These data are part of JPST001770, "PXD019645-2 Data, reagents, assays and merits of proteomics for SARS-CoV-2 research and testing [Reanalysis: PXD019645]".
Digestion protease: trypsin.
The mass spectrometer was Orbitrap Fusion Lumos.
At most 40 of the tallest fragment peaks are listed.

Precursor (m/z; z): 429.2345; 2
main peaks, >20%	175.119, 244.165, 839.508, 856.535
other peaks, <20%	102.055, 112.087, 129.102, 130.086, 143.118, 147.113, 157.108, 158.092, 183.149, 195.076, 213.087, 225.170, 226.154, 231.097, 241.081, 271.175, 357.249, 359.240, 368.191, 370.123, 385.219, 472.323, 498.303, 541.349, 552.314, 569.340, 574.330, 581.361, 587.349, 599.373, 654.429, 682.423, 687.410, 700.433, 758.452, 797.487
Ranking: {"EEELLPK": 0.99}
Molecular formula: C38H64N8O14
Cleavages seen: 4 of 6
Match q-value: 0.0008
Residues the ladder does not order: E3-L4
Fragment assignments: 244.165 [y2], 241.081 [b2-H2O], 357.249 [y3], 370.123 [b3-H2O], 147.113 [y1], 102.055 [a1], 226.154 [y2-H2O], 129.102 [y1-H2O], 599.373 [y5], 231.097 [a2], 130.086 [y1-NH3], 581.361 [y5-H2O]